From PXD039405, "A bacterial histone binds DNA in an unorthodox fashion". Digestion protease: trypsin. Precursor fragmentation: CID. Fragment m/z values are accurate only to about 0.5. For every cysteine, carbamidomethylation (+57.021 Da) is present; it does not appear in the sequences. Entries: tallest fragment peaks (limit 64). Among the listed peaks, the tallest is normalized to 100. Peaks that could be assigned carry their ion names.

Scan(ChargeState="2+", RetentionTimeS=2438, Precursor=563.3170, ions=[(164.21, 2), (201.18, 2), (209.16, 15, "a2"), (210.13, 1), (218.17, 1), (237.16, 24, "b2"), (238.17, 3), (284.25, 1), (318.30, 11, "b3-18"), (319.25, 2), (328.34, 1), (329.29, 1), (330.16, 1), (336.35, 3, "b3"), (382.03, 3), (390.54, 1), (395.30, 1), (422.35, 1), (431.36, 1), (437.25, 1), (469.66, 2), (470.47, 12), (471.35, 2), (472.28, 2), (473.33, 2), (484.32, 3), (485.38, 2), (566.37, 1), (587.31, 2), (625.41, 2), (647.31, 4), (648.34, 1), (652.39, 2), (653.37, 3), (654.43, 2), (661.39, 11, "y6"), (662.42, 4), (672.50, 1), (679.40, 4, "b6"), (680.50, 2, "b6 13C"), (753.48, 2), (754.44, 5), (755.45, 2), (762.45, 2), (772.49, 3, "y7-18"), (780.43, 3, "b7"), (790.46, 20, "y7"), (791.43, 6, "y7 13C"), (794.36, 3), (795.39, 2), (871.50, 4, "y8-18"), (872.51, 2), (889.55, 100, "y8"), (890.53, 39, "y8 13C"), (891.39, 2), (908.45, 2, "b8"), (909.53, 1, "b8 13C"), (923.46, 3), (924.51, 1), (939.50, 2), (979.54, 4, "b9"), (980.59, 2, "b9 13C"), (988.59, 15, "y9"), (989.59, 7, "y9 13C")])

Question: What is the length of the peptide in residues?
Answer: Its length is 10 residues.

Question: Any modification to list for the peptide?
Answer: No, none to report.

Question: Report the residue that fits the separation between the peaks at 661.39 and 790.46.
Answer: The interval measures 129.07 and matches glutamate (E), residue mass 129.04.

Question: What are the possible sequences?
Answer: HVVETLTQAK
ID confidence: 0.99

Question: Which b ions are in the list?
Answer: b2, b3, b6, b7, b8 and b9.

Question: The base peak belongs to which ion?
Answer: mz=889.55; ion=y8; description=the last 8 residues (VETLTQAK), charge 1+